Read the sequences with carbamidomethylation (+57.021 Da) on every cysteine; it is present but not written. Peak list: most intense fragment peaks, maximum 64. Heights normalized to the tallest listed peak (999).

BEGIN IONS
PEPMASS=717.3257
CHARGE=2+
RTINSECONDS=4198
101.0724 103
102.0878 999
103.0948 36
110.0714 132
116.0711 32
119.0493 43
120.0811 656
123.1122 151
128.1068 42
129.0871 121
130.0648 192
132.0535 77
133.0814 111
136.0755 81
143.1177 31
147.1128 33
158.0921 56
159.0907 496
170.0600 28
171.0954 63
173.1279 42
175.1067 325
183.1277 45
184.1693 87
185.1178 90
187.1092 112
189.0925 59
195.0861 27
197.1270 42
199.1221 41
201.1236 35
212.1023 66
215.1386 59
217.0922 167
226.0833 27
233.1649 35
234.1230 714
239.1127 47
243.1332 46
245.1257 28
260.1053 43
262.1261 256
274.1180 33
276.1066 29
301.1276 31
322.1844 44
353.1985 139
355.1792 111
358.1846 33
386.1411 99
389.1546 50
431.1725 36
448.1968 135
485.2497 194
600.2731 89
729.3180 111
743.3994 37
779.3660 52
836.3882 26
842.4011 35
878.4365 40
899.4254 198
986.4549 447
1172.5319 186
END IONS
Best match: NFWSGLEDYFR [99%]
PTMs: none
Formula: C68H88N16O19
Calculated monoisotopic mass: 1432.6412 Da
Precursor mass error: -3.0 ppm
From protein: Protein Aster-B (Gramd1b, Q80TI0)
Species: Mus musculus
Residues whose order the peaks leave open: N1-F2, F10-R11
Assigned peaks:
322.1844	y2+
485.2497	y3+
600.2731	y4+
729.3180	y5+
842.4011	y6+
899.4254	y7+
986.4549	y8+
1172.5319	y9+
448.1968	b3+
158.0921	y1-NH3+
431.1725	b3-NH3+
234.1230	a2+
215.1386	internal LE-CO
243.1332	internal LE
274.1180	internal WS
120.0811	imm. F
136.0755	imm. Y
159.0907	imm. W

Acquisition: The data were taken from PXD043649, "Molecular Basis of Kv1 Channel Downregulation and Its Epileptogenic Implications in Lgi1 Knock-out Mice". The biological source of the sample is Mus musculus. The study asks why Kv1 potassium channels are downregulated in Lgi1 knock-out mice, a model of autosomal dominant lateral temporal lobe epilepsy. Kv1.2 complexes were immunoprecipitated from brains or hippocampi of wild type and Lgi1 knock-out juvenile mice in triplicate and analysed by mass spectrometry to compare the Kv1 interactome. Experimental condition: extract: anti-Kv1.2 immunoprecipitate (CHAPS-solubilised). For digestion, trypsin was used. Run on Q Exactive.